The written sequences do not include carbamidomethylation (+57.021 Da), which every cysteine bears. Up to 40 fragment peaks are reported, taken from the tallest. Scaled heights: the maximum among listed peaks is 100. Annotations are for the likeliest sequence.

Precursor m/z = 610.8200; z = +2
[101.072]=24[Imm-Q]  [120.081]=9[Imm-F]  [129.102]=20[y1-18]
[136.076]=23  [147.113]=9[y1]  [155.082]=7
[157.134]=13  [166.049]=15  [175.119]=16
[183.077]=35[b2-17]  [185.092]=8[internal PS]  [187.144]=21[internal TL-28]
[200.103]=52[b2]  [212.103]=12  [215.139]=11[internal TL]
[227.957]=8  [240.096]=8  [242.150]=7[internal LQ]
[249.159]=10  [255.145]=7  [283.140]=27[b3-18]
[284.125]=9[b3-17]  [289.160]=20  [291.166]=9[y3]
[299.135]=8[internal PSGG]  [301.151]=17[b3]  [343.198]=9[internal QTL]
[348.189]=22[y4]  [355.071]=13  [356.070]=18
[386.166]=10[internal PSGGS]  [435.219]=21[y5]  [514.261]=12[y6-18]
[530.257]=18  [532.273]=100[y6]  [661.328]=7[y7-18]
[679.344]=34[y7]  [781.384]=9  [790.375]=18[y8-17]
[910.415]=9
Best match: AQTLQFPSGGSK, 99%
PTMs: none
Elemental formula: C53H85N15O18
Explained intensity: 71%
Bond coverage: 8 of 11
Precursor neutral mass: 1219.625 Da
Residues whose order the peaks leave open: A1-Q2, L4-Q5, G10-S11

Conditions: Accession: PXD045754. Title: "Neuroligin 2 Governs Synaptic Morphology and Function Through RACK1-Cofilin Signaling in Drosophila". The sample originates from Drosophila melanogaster. Pull-down of protein complexes from Drosophila adult head lysates with GFP-Trap agarose or GST antibody plus Protein A/G agarose; trypsin digestion; LC-MS/MS on Q Exactive; searched against UniProt Drosophila proteins. Recorded for this sample: extract: affinity pull-down. Proteins were digested with trypsin. Which instrument and fragmentation? Q Exactive and HCD.